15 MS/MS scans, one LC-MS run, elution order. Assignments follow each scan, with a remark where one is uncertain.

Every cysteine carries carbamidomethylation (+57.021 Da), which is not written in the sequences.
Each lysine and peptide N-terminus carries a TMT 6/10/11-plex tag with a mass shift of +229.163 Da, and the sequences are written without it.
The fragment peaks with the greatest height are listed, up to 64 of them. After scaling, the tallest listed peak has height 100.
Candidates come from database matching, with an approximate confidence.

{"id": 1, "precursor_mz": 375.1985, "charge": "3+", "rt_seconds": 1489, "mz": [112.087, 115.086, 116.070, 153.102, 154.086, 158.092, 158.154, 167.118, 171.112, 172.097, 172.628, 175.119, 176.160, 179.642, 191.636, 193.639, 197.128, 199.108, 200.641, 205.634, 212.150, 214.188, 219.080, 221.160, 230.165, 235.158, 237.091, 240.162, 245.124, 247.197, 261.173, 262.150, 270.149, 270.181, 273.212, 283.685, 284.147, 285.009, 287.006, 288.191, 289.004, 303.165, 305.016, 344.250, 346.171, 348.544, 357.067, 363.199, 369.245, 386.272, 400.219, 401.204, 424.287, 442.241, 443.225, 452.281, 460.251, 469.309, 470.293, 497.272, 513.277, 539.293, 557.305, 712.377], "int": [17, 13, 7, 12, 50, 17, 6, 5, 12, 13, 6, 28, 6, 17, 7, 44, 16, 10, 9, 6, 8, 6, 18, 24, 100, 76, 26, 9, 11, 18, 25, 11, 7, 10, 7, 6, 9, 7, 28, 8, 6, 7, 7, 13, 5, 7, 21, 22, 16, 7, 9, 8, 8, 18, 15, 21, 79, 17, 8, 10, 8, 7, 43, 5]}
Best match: RT[Phospho]PPTSR
Confidence: almost certain, 99%
Not ruled out: nothing close
Cleavages seen: 6 of 6
Residues the ladder does not order: none
Ions assigned:
y_4: 460.251
b_2-H3PO4^2+: 235.158
b_1^2+: 193.639
y_5: 557.305
y_1: 175.119
y_3: 363.199
y_4-H2O: 442.241
b_2-H3PO4: 469.309
imm(R-NH3): 112.087
y_1-NH3: 158.092
y_4-NH3: 443.225
y_2-NH3: 245.124
y_2: 262.150
b_2^2+: 284.147
y_5-H2O^2+: 270.149
b_1: 386.272
a_2: 539.293
b_3-H3PO4^2+: 283.685
y_3-NH3: 346.171

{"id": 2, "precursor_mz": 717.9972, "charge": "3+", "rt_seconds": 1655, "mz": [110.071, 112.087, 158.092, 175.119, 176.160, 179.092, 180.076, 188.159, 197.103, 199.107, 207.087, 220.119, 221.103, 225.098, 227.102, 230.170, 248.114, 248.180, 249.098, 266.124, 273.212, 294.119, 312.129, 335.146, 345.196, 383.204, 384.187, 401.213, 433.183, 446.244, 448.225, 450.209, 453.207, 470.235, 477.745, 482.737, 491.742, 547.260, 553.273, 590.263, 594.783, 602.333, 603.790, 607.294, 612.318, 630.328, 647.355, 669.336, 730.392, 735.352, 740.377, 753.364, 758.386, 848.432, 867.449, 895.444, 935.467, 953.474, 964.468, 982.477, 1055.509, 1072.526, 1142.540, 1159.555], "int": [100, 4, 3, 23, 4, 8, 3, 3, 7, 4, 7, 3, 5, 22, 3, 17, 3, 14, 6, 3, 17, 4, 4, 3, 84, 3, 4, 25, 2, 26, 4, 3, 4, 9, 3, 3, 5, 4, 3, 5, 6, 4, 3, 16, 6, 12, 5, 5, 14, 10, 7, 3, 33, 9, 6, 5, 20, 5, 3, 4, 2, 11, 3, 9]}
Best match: N[Deamidated]T[Phospho]PSQHSHSIQHSPER
Confidence: about even, 45%
Not ruled out: NTPSQHSHSIQHS[Phospho]PER with an M+1 precursor [less likely, 5%]
Ions assigned (first sequence):
imm(H): 110.071
b_1: 345.196
y_3: 401.213
y_1: 175.119
int HS: 225.098
y_8-H2O: 935.467
whole tag: 230.170
y_5-H2O: 607.294
y_9-H2O: 1072.526
y_6-H2O: 735.352
y_7-H2O: 848.432
y_4-H2O: 470.235
y_10-H2O: 1159.555
int HS-H2O: 207.087
int HS-CO: 197.103
b_5-H3PO4: 740.377
b_4-H3PO4: 612.318
b_9-H3PO4^2+: 594.783
y_8: 953.474
int SHS-H2O: 294.119
imm(R-NH3): 112.087
y_3-NH3: 384.187
int SHS: 312.129
int PE-CO: 199.107
b_7-H3PO4^2+: 482.737
int PSQH: 450.209
int QH: 266.124
b_7-H3PO4: 964.468
y_3-H2O: 383.204
y_6: 753.364
y_1-NH3: 158.092
int PE: 227.102

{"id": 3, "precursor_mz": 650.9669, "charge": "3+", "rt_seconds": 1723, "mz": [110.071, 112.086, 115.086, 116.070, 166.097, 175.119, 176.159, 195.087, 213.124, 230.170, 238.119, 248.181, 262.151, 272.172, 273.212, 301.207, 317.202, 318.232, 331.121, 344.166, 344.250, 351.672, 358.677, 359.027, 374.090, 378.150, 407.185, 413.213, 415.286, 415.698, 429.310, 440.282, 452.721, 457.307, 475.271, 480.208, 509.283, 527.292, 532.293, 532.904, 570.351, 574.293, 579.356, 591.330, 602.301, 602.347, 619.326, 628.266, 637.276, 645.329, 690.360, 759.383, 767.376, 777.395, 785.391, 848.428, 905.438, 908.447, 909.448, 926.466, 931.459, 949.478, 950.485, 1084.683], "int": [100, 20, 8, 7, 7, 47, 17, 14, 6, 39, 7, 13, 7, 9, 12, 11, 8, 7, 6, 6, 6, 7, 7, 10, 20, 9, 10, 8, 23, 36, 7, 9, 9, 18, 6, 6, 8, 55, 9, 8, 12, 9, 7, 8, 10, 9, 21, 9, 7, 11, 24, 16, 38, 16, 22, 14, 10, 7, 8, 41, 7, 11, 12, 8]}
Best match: SGTGSASATHGGGS[Phospho]PPGTR
Confidence: almost certain, 98%
Not ruled out: nothing close
Cleavages seen: 10 of 18
Residues the ladder does not order: G2-T3, H10-S14, P15-T18
Ions assigned:
imm(H): 110.071
y_5: 527.292
y_1: 175.119
whole tag: 230.170
y_9-H3PO4: 767.376
b_6: 690.360
b_5: 619.326
imm(R-NH3): 112.086
b_7: 777.395
b_7-H2O: 759.383
int HG: 195.087
b_8: 848.428
b_9 isotope: 950.485
b_9: 949.478
b_4: 532.293
y_10-H3PO4^2+: 452.721
a_5: 591.330
y_5-H2O: 509.283
b_1: 317.202
y_4-NH3: 413.213
b_9-H2O: 931.459
b_3: 475.271

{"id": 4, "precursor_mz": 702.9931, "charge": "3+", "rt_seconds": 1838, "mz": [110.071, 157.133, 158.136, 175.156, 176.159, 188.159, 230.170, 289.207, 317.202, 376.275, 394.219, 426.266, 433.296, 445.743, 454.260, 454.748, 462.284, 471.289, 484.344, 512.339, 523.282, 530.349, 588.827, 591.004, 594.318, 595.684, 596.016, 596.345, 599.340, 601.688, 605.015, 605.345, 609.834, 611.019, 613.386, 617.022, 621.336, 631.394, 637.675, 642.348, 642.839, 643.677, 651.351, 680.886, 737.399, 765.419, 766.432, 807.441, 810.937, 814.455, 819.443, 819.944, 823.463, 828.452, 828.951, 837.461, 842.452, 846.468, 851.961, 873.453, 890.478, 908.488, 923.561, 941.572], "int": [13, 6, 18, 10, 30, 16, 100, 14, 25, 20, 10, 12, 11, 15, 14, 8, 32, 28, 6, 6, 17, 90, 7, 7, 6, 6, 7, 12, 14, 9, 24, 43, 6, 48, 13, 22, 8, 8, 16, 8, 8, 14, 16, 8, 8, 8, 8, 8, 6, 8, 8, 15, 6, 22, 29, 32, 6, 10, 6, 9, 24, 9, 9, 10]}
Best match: SHS[Phospho]AGRT[Phospho]PGRT[Phospho]PGK
Confidence: about even, 60%
Not ruled out: nothing close
Ions assigned:
whole tag: 230.170
y_3: 530.349
y_7-H3PO4^2+: 462.284
b_1: 317.202
y_1: 376.275
b_3-H3PO4: 523.282
b_2: 454.260
a_1: 289.207
y_4-H3PO4: 613.386
imm(H): 110.071
a_2: 426.266
y_2: 433.296
y_7-H3PO4: 923.561
b_6-H3PO4: 807.441
y_3-H2O: 512.339
b_4-H3PO4: 594.318

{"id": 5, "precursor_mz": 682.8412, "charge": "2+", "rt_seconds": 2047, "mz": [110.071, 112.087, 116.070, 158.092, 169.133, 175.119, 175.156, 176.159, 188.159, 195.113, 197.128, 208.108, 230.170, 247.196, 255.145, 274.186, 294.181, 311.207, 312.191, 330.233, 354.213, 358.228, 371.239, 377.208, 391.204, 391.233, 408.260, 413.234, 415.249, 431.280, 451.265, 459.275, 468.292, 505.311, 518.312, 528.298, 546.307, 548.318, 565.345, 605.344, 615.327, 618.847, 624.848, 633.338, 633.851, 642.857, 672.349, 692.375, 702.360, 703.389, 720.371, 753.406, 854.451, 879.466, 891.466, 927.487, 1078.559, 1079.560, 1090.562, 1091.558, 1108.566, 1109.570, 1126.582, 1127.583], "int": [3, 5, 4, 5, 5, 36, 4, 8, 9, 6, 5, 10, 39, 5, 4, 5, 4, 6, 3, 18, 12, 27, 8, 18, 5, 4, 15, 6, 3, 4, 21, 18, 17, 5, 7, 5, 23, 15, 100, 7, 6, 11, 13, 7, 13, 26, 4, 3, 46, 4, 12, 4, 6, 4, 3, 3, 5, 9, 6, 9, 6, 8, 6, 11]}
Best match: QTSSS[Phospho]PPPVR
Confidence: almost certain, 98%
Not ruled out: nothing close
Cleavages seen: 9 of 9
Residues the ladder does not order: none
Ions assigned:
y_5: 565.345
b_5-H3PO4: 702.360
whole tag: 230.170
y_1: 175.119
b_1: 358.228
b_3: 546.307
y_4-NH3: 451.265
a_1: 330.233
b_2: 459.275
y_4: 468.292
y_5-NH3: 548.318
precursor-H3PO4^2+: 633.851
y_3-NH3: 354.213
y_3: 371.239
b_4: 633.338
a_4: 605.344
a_3: 518.312
b_4-H2O: 615.327
int PP: 195.113
imm(R-NH3): 112.087
y_2: 274.186
int PV-CO: 169.133
y_1-NH3: 158.092
int PV: 197.128
b_3-H2O: 528.298
a_2: 431.280
int PPV: 294.181
int PPPV: 391.233

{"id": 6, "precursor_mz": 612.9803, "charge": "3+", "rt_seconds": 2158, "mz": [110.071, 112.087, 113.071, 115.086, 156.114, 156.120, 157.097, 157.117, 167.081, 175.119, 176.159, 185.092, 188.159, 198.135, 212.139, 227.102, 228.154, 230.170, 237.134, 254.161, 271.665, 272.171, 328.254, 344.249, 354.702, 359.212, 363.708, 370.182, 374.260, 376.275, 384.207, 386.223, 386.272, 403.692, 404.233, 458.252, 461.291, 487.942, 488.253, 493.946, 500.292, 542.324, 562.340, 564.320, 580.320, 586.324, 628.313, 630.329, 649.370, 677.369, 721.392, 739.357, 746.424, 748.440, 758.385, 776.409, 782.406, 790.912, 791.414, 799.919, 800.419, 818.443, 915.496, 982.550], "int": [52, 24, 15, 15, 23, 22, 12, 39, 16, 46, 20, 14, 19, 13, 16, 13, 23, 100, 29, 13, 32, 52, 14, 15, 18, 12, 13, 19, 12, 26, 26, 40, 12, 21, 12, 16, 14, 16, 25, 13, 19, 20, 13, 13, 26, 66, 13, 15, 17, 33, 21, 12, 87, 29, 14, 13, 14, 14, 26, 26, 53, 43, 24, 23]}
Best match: RSS[Phospho]PSPPPSEEK with an M+1 precursor
Confidence: more likely than not, 65%
Not ruled out: RS[Phospho]SPSPPPSEEK with an M+1 precursor [less likely, 20%]; RSSPS[Phospho]PPPSEEK with an M+1 precursor [less likely, 10%]
Ions assigned (first sequence):
whole tag: 230.170
y_5: 818.443
b_3-H3PO4^2+: 271.665
y_1: 376.275
y_6: 915.496
imm(R-NH3): 112.087
y_4: 721.392
b_5-H2O^2+: 403.692
b_3-H3PO4: 542.324
y_6^2+: 458.252
b_5-H3PO4^2+: 363.708
b_1: 386.272

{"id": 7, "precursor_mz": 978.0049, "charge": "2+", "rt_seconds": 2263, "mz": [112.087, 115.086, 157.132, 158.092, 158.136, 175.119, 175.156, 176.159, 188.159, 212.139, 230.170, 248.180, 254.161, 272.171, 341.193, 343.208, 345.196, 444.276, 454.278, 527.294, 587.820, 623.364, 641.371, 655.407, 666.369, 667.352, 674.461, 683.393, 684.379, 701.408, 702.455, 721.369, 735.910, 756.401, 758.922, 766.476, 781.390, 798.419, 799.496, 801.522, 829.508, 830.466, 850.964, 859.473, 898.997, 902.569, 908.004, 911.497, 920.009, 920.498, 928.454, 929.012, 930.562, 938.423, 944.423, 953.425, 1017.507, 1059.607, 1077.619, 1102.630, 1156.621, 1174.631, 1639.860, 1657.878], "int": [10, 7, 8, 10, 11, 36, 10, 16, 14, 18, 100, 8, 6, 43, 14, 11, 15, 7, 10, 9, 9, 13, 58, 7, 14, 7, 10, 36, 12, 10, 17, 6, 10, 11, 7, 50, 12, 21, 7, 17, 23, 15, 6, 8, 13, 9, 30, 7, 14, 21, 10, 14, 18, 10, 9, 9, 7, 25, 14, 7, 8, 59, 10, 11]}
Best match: DKVEEN[Deamidated]S[Phospho]VRSPR
Confidence: highly likely, 85%
Not ruled out: nothing close
Cleavages seen: 8 of 11
Residues the ladder does not order: S7-S10
Ions assigned:
whole tag: 230.170
b_6: 1174.631
y_2: 272.171
y_6-H3PO4: 683.393
y_1: 175.119
b_5: 1059.607
y_7-H3PO4: 798.419
b_4: 930.562
b_2: 702.455
b_3: 801.522
b_1: 345.196
precursor-H3PO4^2+: 929.012
y_3-H2O: 341.193
int VRS: 343.208
y_1-NH3: 158.092
imm(R-NH3): 112.087
a_2: 674.461
a_4: 902.569
b_6^2+: 587.820
b_6-H2O: 1156.621
y_2-H2O: 254.161

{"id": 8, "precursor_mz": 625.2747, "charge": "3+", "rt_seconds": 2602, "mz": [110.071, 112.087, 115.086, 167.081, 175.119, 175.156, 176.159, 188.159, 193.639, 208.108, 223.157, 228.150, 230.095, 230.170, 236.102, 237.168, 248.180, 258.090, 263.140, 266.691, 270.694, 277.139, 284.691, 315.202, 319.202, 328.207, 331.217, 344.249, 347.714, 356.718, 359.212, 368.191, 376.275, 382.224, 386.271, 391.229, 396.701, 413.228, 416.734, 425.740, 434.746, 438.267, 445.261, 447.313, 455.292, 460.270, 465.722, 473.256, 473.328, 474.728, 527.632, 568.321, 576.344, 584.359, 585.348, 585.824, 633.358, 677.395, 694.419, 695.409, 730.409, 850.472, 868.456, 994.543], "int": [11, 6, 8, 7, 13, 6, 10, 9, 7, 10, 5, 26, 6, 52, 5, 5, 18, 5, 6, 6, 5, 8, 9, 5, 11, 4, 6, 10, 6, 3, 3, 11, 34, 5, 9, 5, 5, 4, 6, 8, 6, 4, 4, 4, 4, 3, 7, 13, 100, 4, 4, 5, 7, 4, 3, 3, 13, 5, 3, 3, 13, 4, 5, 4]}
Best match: RS[Phospho]LS[Phospho]GSS[Phospho]PCPK
Confidence: about even, 55%
Not ruled out: RS[Phospho]LSGS[Phospho]S[Phospho]PCPK [less likely, 20%]; RS[Phospho]LS[Phospho]GS[Phospho]SPCPK [less likely, 20%]
Ions assigned (first sequence):
y_2: 473.328
whole tag: 230.170
y_1: 376.275
b_2-H3PO4^2+: 228.150
y_3: 633.358
y_4: 730.409
b_4-H3PO4^2+: 368.191
b_1: 386.271
b_3-H3PO4^2+: 284.691
b_2^2+: 277.139
b_1^2+: 193.639
int PC-CO: 230.095
imm(R-NH3): 112.087
int PC: 258.090
y_2^2+: 237.168
b_5-H3PO4^2+: 396.701
b_2-H3PO4: 455.292

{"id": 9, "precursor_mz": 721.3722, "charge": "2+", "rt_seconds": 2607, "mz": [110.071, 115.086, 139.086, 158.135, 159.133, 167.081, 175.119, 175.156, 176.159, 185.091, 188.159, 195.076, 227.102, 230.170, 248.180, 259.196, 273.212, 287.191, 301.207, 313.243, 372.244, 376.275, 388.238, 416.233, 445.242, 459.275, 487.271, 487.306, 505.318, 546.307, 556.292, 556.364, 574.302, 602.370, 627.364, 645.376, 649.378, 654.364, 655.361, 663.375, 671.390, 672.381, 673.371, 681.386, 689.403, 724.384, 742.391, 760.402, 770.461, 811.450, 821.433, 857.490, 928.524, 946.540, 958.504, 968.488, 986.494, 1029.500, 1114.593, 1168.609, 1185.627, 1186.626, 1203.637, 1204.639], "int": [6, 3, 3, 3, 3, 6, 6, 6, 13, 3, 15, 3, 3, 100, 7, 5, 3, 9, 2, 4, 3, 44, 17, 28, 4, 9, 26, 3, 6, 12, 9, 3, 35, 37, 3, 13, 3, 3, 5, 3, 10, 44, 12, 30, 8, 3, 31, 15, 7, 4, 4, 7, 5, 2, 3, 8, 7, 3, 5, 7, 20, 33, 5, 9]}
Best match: GEASVS[Phospho]PEK
Confidence: almost certain, 99%
Not ruled out: nothing close
Cleavages seen: 8 of 8
Residues the ladder does not order: none
Ions assigned:
whole tag: 230.170
precursor-H3PO4^2+: 672.381
y_1: 376.275
y_3: 602.370
b_4: 574.302
b_6-H3PO4: 742.391
b_2: 416.233
b_3: 487.271
a_2: 388.238
a_5: 645.376
b_5: 673.371
a_4: 546.307
y_4-H3PO4: 671.390
a_3: 459.275
b_4-H2O: 556.292
b_1: 287.191
b_8-H3PO4: 968.488
y_6-H3PO4: 857.490
y_5-H3PO4: 770.461
y_2: 505.318
y_7-H3PO4: 928.524
a_1: 259.196
b_5-H2O: 655.361
int PE: 227.102
y_2-H2O: 487.306

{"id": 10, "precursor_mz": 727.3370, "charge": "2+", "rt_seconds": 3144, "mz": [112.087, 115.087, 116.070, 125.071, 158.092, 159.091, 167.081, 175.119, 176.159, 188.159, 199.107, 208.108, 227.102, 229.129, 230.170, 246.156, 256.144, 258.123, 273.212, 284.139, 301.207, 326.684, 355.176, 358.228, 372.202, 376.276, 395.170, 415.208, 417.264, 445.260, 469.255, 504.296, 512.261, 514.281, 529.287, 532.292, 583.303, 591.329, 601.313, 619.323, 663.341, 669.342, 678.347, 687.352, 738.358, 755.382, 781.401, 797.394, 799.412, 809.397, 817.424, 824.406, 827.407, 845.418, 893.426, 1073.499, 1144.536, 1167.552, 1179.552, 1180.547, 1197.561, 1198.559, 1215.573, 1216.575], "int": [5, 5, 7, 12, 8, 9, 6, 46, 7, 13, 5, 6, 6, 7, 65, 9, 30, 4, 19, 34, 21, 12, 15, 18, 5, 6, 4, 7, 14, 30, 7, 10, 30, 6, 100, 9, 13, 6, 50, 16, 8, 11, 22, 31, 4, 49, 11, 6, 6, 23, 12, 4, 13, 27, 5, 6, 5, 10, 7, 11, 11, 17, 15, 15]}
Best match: AGSSS[Phospho]PEPWAR
Confidence: almost certain, 98%
Not ruled out: nothing close
Cleavages seen: 8 of 10
Residues the ladder does not order: P6-E7, P8-W9
Ions assigned:
y_4: 529.287
whole tag: 230.170
b_5-H3PO4: 601.313
y_6: 755.382
y_1: 175.119
int PW: 284.139
int PW-CO: 256.144
y_4-NH3: 512.261
b_3: 445.260
precursor-H3PO4^2+: 678.347
b_1: 301.207
a_1: 273.212
b_2: 358.228
int PWA: 355.176
a_3: 417.264
b_7-H3PO4: 827.407
a_4: 504.296
y_2: 246.156
b_4: 532.292
imm(W): 159.091
y_1-NH3: 158.092
y_2-NH3: 229.129
y_3-NH3: 415.208
b_4-H2O: 514.281
int PE: 227.102
imm(R-NH3): 112.087
int PE-CO: 199.107
int WA: 258.123
y_7-H3PO4: 824.406
y_6-NH3: 738.358

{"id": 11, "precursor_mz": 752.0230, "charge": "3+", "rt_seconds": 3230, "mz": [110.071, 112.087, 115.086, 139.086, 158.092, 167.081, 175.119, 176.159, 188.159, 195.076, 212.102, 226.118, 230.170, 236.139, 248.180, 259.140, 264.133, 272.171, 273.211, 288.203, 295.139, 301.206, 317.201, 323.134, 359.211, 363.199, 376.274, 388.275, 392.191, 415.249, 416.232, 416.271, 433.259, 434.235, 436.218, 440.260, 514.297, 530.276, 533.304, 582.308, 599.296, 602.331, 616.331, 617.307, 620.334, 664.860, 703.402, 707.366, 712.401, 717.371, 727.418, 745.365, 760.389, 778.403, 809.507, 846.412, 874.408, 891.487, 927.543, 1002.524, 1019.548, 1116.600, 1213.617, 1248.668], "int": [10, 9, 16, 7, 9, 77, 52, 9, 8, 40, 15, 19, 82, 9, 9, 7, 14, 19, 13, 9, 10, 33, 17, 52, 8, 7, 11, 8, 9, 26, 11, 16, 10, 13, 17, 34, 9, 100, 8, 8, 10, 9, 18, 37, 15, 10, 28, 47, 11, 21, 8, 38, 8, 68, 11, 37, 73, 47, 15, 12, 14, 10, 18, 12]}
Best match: ANN[Deamidated]S[Phospho]QEPSPQLASSVASTR
Confidence: more likely than not, 75%
Not ruled out: AN[Deamidated]NS[Phospho]QEPSPQLASSVASTR [less likely, 15%]
Ions assigned (first sequence):
b_3: 530.276
whole tag: 230.170
y_8: 778.403
y_1: 175.119
y_9: 891.487
y_7: 707.366
b_1: 301.206
b_2: 415.249
y_6: 620.334
y_10: 1019.548
a_1: 273.211
y_4: 434.235
y_10-NH3: 1002.524
b_4-H3PO4: 599.296
y_11: 1116.600
y_1-NH3: 158.092
imm(R-NH3): 112.087
y_5: 533.304
y_8-H2O: 760.389
y_3: 363.199
y_2-NH3: 259.140

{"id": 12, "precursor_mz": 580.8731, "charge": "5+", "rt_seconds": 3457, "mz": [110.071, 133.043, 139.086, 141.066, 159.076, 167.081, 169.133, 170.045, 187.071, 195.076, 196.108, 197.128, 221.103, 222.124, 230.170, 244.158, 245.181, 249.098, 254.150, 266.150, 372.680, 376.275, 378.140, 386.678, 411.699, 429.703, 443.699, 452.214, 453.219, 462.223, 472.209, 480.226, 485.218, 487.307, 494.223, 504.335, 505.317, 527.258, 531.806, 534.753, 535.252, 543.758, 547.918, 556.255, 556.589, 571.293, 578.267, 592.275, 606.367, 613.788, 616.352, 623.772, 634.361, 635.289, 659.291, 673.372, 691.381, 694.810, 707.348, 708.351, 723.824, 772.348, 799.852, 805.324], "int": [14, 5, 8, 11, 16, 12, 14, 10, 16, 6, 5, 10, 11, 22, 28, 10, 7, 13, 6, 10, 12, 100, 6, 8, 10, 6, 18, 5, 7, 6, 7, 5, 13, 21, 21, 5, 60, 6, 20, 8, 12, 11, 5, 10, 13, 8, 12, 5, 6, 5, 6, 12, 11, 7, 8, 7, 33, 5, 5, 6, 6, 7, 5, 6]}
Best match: EM[Oxidation]EHNTVCAAGTS[Phospho]PVGEIGEEK with an M+1 precursor
Confidence: highly likely, 85%
Not ruled out: EM[Oxidation]EHNTVCAAGT[Phospho]SPVGEIGEEK with an M+1 precursor [less likely, 10%]
Cleavages seen: 12 of 21
Residues the ladder does not order: E1-E3, G11-I18
Ions assigned (first sequence):
y_1: 376.275
y_2: 505.317
y_4: 691.381
whole tag: 230.170
y_2-H2O: 487.307
b_6^2+: 494.223
b_5^2+: 443.699
int GE: 187.071
int GT: 159.076
int PV-CO: 169.133
imm(H): 110.071
b_6-H2O^2+: 485.218
b_8^2+: 623.772
b_7-H2O^2+ isotope: 535.252
b_7^2+: 543.758
y_3: 634.361
int GT-H2O: 141.066
y_2-H2O^2+: 244.158
int PV: 197.128
b_3-CH4SO: 571.293
b_4^2+: 386.678
b_7-H2O^2+: 534.753
b_9^2+: 659.291
b_4: 772.348
b_3: 635.289
y_4-H2O: 673.372
int PVG: 254.150
b_4-CH4SO: 708.351
y_3-H2O: 616.352
imm(C(cam)): 133.043
b_10^2+: 694.810

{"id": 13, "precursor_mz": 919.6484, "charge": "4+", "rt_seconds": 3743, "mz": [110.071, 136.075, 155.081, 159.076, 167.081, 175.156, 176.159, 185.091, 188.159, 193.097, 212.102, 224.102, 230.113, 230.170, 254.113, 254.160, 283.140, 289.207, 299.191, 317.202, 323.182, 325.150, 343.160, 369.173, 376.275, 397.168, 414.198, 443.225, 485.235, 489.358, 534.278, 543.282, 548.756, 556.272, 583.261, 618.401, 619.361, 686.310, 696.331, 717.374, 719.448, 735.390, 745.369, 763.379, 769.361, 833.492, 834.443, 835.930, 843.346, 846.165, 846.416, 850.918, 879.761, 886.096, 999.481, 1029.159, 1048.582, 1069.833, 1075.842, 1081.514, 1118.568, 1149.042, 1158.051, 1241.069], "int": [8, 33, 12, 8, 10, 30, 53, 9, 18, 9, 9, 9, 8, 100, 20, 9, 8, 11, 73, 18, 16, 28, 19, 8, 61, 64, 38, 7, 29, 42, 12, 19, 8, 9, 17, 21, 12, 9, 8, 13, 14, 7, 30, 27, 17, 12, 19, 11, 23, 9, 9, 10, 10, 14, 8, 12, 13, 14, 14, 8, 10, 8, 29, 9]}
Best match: S[Phospho]PGYEPRS[Phospho]PGYES[Phospho]ESSRYESQNTELK
Confidence: about even, 55%
Not ruled out: S[Phospho]PGYEPRS[Phospho]PGYESES[Phospho]SRYESQNTELK [less likely, 10%]; S[Phospho]PGYEPRS[Phospho]PGYESESS[Phospho]RYESQNTELK [less likely, 10%]; S[Phospho]PGYEPRS[Phospho]PGY[Phospho]ESESSRYESQNTELK [less likely, 5%]
Ions assigned (first sequence):
whole tag: 230.170
b_1: 397.168
y_1: 376.275
y_2: 489.358
imm(Y): 136.075
b_5-H3PO4: 745.369
y_18-H3PO4^2+: 1158.051
b_5: 843.346
y_3: 618.401
b_8-H3PO4^2+: 583.261
y_4: 719.448
y_7: 1048.582
y_5: 833.492
y_12^2+: 835.930
y_15-H3PO4^2+: 999.481
b_7^2+: 548.756
a_1: 369.173

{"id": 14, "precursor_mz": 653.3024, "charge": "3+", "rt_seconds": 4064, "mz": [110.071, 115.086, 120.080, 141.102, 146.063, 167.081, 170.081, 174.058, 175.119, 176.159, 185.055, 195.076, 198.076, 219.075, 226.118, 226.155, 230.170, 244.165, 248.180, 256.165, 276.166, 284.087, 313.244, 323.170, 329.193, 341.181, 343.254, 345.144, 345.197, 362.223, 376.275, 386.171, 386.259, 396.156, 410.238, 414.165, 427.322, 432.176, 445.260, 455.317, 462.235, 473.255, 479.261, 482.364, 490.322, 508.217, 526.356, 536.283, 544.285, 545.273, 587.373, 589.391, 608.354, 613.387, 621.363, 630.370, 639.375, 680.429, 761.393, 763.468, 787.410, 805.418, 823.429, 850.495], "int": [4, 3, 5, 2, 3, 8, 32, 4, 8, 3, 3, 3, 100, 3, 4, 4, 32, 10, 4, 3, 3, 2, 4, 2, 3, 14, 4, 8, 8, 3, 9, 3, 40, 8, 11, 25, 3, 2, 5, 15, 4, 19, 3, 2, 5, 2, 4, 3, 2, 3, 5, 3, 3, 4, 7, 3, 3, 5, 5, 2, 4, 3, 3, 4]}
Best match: unidentified

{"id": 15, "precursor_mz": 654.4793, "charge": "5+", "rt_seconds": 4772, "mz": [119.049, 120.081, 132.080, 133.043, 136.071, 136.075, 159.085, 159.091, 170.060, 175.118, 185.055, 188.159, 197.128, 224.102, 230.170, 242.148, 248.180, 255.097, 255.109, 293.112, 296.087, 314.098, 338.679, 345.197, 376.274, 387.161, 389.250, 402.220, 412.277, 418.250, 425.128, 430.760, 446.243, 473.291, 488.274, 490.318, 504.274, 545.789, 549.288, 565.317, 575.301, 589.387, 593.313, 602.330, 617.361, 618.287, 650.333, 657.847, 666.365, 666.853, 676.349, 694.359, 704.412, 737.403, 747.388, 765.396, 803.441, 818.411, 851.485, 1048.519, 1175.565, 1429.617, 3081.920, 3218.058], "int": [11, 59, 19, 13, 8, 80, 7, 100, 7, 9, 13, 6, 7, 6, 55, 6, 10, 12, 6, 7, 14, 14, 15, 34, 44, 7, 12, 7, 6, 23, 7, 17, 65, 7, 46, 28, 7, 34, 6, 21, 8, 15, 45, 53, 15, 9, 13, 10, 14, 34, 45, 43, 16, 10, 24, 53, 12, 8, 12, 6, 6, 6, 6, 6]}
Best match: N[Deamidated]T[Phospho]FT[Phospho]AWSDEESDYEIDDRDVNK
Confidence: highly likely, 90%
Not ruled out: nothing close
Cleavages seen: 10 of 21
Residues the ladder does not order: T2-Y13
Ions assigned:
imm(W): 159.091
imm(Y): 136.075
imm(F): 120.081
whole tag: 230.170
y_8^2+: 602.330
y_6^2+: 488.274
y_1: 376.274
y_9^2+: 666.853
y_7^2+: 545.789
b_1: 345.197
y_2: 490.318
y_5^2+: 430.760
y_4: 704.412
y_3: 589.387
y_9-H2O^2+: 657.847
b_3-H3PO4: 575.301
int YE: 293.112
y_2-NH3: 473.291
int DDR: 387.161

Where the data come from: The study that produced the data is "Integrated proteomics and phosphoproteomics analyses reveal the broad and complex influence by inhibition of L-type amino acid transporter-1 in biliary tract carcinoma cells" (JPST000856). The sample was prepared from Homo sapiens. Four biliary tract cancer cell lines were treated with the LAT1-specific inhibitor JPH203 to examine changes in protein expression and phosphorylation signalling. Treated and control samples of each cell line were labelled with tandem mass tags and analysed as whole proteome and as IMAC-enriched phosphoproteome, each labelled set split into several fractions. The sample: strain: KKU-100; material: biliary tract cancer cells; extract: IMAC phosphopeptide enrichment. Protease used: trypsin. Which instrument? Q Exactive.